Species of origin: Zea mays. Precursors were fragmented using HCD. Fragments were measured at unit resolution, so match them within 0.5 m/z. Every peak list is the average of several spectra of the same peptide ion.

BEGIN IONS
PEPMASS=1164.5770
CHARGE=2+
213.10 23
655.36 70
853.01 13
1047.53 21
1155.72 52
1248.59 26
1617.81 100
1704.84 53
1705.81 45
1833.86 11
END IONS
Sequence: VPDALKSPTGDEAYNDNGLVPR (confidence 0.60); or something else (confidence 0.40)
Peaks accounted for: 655.36 y6 | 853.01 y16²⁺ | 1047.53 y9 | 1155.72 p-H2O²⁺ | 1617.81 y15 | 1704.84 y16 | 1705.81 y16 M+1